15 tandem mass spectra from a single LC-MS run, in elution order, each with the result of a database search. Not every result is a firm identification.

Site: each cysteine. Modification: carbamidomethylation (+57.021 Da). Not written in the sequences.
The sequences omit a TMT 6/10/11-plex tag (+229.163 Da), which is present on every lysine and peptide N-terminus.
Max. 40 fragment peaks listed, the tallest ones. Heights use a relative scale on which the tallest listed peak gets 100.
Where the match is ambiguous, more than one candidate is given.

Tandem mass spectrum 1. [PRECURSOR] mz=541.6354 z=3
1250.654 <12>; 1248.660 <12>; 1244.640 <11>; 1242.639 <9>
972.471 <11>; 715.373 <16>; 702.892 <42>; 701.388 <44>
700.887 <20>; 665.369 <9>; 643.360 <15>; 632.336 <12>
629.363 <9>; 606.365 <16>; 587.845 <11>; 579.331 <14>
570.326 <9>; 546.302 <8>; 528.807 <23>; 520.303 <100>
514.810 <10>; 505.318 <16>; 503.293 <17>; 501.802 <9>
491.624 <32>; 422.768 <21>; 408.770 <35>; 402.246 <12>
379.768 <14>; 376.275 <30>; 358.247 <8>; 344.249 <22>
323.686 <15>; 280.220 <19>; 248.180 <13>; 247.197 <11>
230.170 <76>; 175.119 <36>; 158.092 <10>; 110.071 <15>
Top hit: KQEM[+15.9949]ETQVR
Estimated confidence: 90%
Close rivals: nothing close
Fragment matches:
m/z 520.303: prec-CH4SO+++
m/z 230.170: whole tag
m/z 175.119: y1
m/z 422.768: b3++
m/z 503.293: y4
m/z 715.373: y6-CH4SO
m/z 632.336: y5
m/z 402.246: y3
m/z 972.471: y8-CH4SO
m/z 158.092: y1-NH3
m/z 358.247: b2++

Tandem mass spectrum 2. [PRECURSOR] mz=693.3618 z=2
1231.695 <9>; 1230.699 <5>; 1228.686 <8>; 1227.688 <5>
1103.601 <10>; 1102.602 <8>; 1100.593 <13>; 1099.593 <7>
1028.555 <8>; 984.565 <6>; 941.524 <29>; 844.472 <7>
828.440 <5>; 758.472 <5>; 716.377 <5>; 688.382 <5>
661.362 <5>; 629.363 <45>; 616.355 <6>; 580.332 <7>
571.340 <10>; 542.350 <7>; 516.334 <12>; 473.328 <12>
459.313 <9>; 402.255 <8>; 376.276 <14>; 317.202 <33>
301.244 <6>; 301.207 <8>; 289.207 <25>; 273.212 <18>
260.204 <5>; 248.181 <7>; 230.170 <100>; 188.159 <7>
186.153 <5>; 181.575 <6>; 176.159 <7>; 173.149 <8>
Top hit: SPGGSTM[+15.9949]M[+15.9949]K
Estimated confidence: 90%
Close rivals: nothing close
Fragment matches:
m/z 230.170: whole tag
m/z 317.202: b1
m/z 289.207: a1
m/z 376.276: y1
m/z 459.313: y2-CH4SO
m/z 688.382: a6
m/z 716.377: b6
m/z 661.362: prec-CH4SO++

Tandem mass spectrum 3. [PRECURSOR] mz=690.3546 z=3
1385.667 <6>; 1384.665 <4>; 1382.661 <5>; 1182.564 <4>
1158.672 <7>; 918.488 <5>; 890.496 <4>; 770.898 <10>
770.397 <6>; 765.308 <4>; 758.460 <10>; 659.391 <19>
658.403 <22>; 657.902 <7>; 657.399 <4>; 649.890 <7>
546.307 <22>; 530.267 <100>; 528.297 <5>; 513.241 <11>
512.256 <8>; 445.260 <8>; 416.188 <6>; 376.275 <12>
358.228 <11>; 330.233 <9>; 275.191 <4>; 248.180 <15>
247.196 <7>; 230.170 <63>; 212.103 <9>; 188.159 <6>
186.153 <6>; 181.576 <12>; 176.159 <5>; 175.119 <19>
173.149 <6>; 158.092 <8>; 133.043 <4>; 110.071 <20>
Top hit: QSTIVCHNRVDPNGSR
Estimated confidence: 99%
Close rivals: nothing close
Fragment matches:
m/z 530.267: y5
m/z 230.170: whole tag
m/z 546.307: b3
m/z 110.071: imm. H
m/z 659.391: b4
m/z 175.119: y1
m/z 358.228: b1
m/z 513.241: y5-NH3
m/z 758.460: b5
m/z 770.898: b11++ isotope
m/z 330.233: a1
m/z 212.103: internal-PN
m/z 158.092: y1-NH3
m/z 445.260: b2
m/z 512.256: y5-H2O
m/z 770.397: b11++
m/z 416.188: y4-NH3
m/z 528.297: b3-H2O
m/z 918.488: b6
m/z 133.043: imm. C(cam)
m/z 890.496: a6

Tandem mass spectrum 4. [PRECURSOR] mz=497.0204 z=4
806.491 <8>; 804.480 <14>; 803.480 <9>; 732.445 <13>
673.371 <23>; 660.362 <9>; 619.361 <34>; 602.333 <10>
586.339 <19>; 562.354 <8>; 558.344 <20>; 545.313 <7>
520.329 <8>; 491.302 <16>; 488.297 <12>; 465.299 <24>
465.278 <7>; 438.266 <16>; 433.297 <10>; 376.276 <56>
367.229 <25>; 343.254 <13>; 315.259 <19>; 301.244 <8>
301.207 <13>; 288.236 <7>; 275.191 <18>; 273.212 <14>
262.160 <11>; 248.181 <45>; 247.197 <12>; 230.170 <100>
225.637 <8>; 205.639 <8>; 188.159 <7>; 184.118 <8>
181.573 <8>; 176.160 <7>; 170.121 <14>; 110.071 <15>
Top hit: HTEAAAAQREEWK
Estimated confidence: 90%
Close rivals: nothing close
Fragment matches:
m/z 230.170: whole tag
m/z 376.276: y1
m/z 367.229: b1
m/z 110.071: imm. H
m/z 225.637: b2-H2O++
m/z 562.354: y2
m/z 184.118: b1++

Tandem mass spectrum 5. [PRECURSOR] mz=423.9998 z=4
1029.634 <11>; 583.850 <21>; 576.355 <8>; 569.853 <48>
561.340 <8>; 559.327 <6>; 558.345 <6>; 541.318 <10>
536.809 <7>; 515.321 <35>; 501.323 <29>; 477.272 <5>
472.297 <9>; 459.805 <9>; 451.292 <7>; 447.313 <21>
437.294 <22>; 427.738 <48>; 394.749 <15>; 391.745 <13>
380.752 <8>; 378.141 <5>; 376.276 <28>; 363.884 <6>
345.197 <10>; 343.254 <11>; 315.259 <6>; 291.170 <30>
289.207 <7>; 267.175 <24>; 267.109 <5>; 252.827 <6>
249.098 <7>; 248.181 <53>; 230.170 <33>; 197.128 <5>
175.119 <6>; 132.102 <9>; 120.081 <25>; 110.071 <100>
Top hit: DRVRDVFEAK
Estimated confidence: 99%
Close rivals: nothing close
Fragment matches:
m/z 427.738: b5-NH3++
m/z 230.170: whole tag
m/z 291.170: b5+++
m/z 376.276: y1
m/z 120.081: imm. F
m/z 447.313: y2
m/z 345.197: b1
m/z 576.355: y3
m/z 558.345: y3-H2O
m/z 252.827: b4+++
m/z 477.272: b6-NH3++

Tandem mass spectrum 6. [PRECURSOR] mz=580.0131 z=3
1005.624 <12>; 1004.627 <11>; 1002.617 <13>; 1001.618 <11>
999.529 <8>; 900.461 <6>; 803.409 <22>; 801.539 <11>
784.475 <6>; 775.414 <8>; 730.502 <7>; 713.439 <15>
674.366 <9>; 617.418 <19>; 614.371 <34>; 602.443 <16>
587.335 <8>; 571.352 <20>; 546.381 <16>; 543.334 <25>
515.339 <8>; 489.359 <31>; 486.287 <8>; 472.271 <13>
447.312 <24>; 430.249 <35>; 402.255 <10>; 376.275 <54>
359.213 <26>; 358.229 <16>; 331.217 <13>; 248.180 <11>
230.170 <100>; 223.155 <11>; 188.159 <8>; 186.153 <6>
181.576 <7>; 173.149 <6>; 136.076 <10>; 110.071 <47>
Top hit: QQTSEPVHILK
Estimated confidence: 99%
Close rivals: nothing close
Fragment matches:
m/z 230.170: whole tag
m/z 376.275: y1
m/z 110.071: imm. H
m/z 489.359: y2
m/z 803.409: b5
m/z 358.229: b1
m/z 602.443: y3
m/z 674.366: b4
m/z 775.414: a5
m/z 486.287: b2
m/z 587.335: b3
m/z 999.529: b7
m/z 900.461: b6

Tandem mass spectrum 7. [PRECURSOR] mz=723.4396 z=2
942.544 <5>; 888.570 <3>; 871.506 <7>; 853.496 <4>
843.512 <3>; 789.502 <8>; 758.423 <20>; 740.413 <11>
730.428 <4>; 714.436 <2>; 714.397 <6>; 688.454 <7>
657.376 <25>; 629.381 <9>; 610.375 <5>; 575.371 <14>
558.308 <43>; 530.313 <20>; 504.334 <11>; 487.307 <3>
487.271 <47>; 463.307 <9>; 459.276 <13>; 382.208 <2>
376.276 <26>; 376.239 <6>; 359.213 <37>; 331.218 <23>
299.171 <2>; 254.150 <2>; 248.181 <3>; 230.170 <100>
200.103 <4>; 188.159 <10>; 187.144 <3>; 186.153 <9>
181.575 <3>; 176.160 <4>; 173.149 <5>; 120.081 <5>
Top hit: EQAVTLAQK
Estimated confidence: 99%
Close rivals: nothing close
Fragment matches:
m/z 230.170: whole tag
m/z 487.271: b2
m/z 558.308: b3
m/z 359.213: b1
m/z 376.276: y1
m/z 657.376: b4
m/z 331.218: a1
m/z 758.423: b5
m/z 530.313: a3
m/z 575.371: y3
m/z 459.276: a2
m/z 504.334: y2
m/z 740.413: b5-H2O
m/z 629.381: a4
m/z 789.502: y5
m/z 871.506: b6
m/z 688.454: y4
m/z 942.544: b7
m/z 853.496: b6-H2O
m/z 200.103: internal-QA
m/z 730.428: a5
m/z 487.307: y2-NH3
m/z 843.512: a6
m/z 888.570: y6
m/z 299.171: internal-QAV
m/z 714.436: prec-H2O++

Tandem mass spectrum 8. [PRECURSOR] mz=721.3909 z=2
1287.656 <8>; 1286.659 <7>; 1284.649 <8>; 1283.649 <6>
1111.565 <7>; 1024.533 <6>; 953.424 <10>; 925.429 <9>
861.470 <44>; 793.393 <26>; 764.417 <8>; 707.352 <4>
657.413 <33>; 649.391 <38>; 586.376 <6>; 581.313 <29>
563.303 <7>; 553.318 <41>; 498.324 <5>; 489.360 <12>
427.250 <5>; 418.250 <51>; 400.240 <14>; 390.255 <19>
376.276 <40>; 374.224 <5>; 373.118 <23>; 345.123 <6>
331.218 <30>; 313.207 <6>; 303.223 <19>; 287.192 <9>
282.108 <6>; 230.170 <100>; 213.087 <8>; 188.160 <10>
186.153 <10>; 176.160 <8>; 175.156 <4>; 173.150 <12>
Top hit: TSYPDCIK
Estimated confidence: 99%
Close rivals: nothing close
Fragment matches:
m/z 230.170: whole tag
m/z 418.250: b2
m/z 861.470: y5
m/z 553.318: a3
m/z 376.276: y1
m/z 649.391: y3
m/z 331.218: b1
m/z 581.313: b3
m/z 793.393: b5
m/z 373.118: internal-PDC
m/z 390.255: a2
m/z 303.223: a1
m/z 400.240: b2-H2O
m/z 489.360: y2
m/z 953.424: b6
m/z 925.429: a6
m/z 764.417: y4
m/z 213.087: internal-PD
m/z 1111.565: y7
m/z 563.303: b3-H2O
m/z 1024.533: y6

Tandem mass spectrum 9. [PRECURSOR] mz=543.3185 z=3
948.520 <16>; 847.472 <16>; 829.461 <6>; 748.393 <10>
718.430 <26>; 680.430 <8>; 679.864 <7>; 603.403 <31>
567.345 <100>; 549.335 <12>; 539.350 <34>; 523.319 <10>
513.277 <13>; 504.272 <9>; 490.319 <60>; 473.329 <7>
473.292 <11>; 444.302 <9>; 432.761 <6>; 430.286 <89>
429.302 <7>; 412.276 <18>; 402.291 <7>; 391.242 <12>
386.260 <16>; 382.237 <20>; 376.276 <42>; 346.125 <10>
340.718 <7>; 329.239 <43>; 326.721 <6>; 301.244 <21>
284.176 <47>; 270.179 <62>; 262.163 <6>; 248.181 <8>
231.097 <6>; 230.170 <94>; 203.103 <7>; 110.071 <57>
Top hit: VTHLTEDLNK
Estimated confidence: 99%
Close rivals: nothing close
Fragment matches:
m/z 567.345: b3
m/z 230.170: whole tag
m/z 430.286: b2
m/z 490.319: y2
m/z 110.071: imm. H
m/z 284.176: b3++
m/z 329.239: b1
m/z 376.276: y1
m/z 539.350: a3
m/z 603.403: y3
m/z 718.430: y4
m/z 301.244: a1
m/z 382.237: b5-H2O++
m/z 412.276: b2-H2O
m/z 948.520: y6
m/z 847.472: y5
m/z 513.277: b7++
m/z 391.242: b5++
m/z 549.335: b3-H2O
m/z 473.292: y2-NH3
m/z 346.125: internal-TED
m/z 504.272: b7-H2O++
m/z 680.430: b4
m/z 340.718: b4++
m/z 402.291: a2
m/z 203.103: internal-TE-CO
m/z 231.097: internal-TE
m/z 829.461: y5-H2O

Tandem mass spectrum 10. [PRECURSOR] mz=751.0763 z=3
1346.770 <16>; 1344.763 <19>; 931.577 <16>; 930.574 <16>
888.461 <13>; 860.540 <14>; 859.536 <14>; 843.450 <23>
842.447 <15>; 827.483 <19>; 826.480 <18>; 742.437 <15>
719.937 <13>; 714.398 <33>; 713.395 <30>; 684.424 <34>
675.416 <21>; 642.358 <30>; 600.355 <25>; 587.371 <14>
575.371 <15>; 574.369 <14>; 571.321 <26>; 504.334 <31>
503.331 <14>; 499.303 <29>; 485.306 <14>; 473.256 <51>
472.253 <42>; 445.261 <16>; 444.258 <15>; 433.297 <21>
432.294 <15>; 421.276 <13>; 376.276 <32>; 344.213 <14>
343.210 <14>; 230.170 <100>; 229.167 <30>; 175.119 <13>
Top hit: IRLQEQIYDDPM[+15.9949]QK
Estimated confidence: 60%
Close rivals: nothing close
Fragment matches:
m/z 230.170: whole tag
m/z 684.424: y4-CH4SO
m/z 376.276: y1
m/z 504.334: y2
m/z 499.303: b6++
m/z 587.371: y3-CH4SO
Likely interfering peptide: NEVAALTAAGK, 2+, precursor 751.95. Ions: y2 433.297, b2 473.256, y4 575.371, b5 714.398, b6 827.483, y7 860.540, y8 931.577

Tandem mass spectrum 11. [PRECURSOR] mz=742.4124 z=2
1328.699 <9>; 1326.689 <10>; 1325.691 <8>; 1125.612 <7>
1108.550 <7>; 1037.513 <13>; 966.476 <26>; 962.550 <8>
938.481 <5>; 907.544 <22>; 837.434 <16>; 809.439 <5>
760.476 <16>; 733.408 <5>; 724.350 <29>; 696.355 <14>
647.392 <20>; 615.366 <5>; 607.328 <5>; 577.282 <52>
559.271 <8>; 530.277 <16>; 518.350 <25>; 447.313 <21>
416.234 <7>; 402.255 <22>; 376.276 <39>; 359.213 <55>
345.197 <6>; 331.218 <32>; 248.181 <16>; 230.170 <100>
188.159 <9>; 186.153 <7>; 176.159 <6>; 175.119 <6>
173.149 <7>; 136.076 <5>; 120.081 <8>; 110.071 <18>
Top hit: ETFIEQMK
Estimated confidence: 90%
Close rivals: nothing close
Fragment matches:
m/z 230.170: whole tag
m/z 359.213: b1
m/z 376.276: y1
m/z 331.218: a1
m/z 120.081: imm. F
m/z 1125.612: y7
m/z 1108.550: b7
m/z 607.328: b3
m/z 733.408: prec-H2O++

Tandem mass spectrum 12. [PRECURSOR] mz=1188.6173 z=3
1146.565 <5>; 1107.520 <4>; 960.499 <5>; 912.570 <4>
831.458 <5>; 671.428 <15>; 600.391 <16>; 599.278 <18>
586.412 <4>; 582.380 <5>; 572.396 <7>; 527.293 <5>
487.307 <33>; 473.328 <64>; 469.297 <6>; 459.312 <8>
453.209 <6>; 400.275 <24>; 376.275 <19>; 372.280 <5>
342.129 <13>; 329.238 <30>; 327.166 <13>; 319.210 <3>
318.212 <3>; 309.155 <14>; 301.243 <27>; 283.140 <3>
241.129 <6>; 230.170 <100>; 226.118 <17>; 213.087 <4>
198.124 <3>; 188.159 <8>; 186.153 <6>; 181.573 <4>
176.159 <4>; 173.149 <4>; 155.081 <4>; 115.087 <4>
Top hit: VASLACEGEQQPDTRPEDLPGATPQTLPK
Estimated confidence: 90%
Close rivals: nothing close
Fragment matches:
m/z 230.170: whole tag
m/z 473.328: y2
m/z 487.307: b3
m/z 329.238: b1
m/z 301.243: a1
m/z 400.275: b2
m/z 376.275: y1
m/z 226.118: internal-QP
m/z 600.391: b4
m/z 671.428: b5
m/z 309.155: internal-TPQ-H2O
m/z 342.129: internal-PED
m/z 327.166: internal-TPQ
m/z 459.312: a3
m/z 572.396: a4
m/z 469.297: b3-H2O
m/z 960.499: b7
m/z 831.458: b6
m/z 372.280: a2
m/z 1146.565: b9
m/z 582.380: b4-H2O
m/z 213.087: internal-PD
m/z 586.412: y3
m/z 155.081: internal-PG
m/z 912.570: y6
m/z 198.124: internal-QP-CO

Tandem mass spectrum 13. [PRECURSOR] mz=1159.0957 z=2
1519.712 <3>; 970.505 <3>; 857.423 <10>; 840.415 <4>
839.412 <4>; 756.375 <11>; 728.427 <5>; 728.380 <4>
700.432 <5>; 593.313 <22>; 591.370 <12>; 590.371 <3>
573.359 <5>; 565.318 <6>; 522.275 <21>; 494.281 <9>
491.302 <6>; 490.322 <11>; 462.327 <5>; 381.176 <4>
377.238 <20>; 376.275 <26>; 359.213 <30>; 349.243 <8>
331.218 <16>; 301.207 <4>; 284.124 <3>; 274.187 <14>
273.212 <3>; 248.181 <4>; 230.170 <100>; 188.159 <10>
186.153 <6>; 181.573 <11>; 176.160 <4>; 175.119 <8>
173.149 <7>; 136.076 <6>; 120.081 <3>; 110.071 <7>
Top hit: EYAYTLQNLCNQVDK
Estimated confidence: 99%
Close rivals: nothing close
Fragment matches:
m/z 230.170: whole tag
m/z 359.213: b1
m/z 376.275: y1
m/z 593.313: b3
m/z 522.275: b2
m/z 331.218: a1
m/z 756.375: b4
m/z 857.423: b5
m/z 494.281: a2
m/z 565.318: a3
m/z 136.076: imm. Y
m/z 491.302: y2
m/z 728.380: a4
m/z 840.415: b5-H2O isotope
m/z 839.412: b5-H2O
m/z 590.371: y3
m/z 970.505: b6

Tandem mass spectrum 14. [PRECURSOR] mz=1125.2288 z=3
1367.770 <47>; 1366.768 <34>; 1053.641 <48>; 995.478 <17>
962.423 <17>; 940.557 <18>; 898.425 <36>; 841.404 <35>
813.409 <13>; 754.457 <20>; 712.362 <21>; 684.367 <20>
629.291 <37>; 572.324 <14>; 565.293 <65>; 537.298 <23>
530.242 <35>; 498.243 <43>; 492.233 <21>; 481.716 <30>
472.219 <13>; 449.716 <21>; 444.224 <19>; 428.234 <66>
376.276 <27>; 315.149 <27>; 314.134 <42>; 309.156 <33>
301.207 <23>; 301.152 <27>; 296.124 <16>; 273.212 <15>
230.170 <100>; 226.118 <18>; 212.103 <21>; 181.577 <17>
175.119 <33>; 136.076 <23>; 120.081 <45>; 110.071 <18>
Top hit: M[+15.9949]DHFEGPPPNYVNTYPTDLSVGAGPAILR
Estimated confidence: 90%
Close rivals: nothing close
Fragment matches:
m/z 230.170: whole tag
m/z 428.234: b2-CH4SO
m/z 565.293: b3-CH4SO
m/z 1053.641: y11
m/z 1367.770: y14 isotope
m/z 120.081: imm. F
m/z 314.134: internal-PTD
m/z 629.291: b3
m/z 898.425: b6-CH4SO
m/z 841.404: b5-CH4SO
m/z 530.242: b7++
m/z 1366.768: y14
m/z 309.156: internal-PPN
m/z 175.119: y1
m/z 481.716: b6++
m/z 315.149: b3++
m/z 136.076: imm. Y
m/z 712.362: b4-CH4SO
m/z 492.233: b2
m/z 754.457: y8
m/z 226.118: internal-AGP
m/z 940.557: y10
m/z 110.071: imm. H
m/z 962.423: b6
m/z 995.478: b7-CH4SO
m/z 296.124: internal-PTD-H2O
m/z 472.219: internal-PPNY

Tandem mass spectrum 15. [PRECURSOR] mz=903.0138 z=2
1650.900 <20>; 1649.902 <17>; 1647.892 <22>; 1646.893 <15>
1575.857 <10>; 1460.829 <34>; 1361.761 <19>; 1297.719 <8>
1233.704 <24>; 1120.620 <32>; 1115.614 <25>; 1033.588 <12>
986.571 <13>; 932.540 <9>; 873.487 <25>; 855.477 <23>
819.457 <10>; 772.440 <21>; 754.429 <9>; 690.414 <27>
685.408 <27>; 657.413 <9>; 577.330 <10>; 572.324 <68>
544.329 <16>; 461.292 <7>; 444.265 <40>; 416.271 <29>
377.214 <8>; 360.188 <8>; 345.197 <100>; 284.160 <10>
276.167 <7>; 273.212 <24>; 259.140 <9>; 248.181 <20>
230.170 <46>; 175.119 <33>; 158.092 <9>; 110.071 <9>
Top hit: DVQLSTIELSITTR
Estimated confidence: 99%
Close rivals: nothing close
Fragment matches:
m/z 345.197: b1
m/z 572.324: b3
m/z 230.170: whole tag
m/z 444.265: b2
m/z 1460.829: y13
m/z 175.119: y1
m/z 1120.620: y10
m/z 416.271: a2
m/z 690.414: y6
m/z 685.408: b4
m/z 873.487: b6
m/z 1115.614: b8
m/z 1233.704: y11
m/z 855.477: b6-H2O
m/z 772.440: b5
m/z 1361.761: y12
m/z 544.329: a3
m/z 986.571: b7
m/z 1033.588: y9
m/z 819.457: y7
m/z 577.330: y5
m/z 158.092: y1-NH3
m/z 259.140: y2-NH3
m/z 932.540: y8
m/z 754.429: b5-H2O
m/z 657.413: a4
m/z 360.188: y3-NH3
m/z 377.214: y3
m/z 1297.719: b10-H2O
m/z 276.167: y2

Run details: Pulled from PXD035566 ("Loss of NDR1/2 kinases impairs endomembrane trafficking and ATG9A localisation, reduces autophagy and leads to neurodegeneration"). Source species: Mus musculus. Sample details: strain: C57BL/6J background; material: hippocampus; time: postnatal day 20; extract: total proteome (phospho-enrichment flow-through), high-pH reversed-phase fraction; tmt mix: 5 control and 5 Ndr1/2 double knockout hippocampi; fraction: high-pH fraction 4. The sample was digested using trypsin. The peptide ions were fragmented by HCD; the mass spectrometer was Orbitrap Eclipse.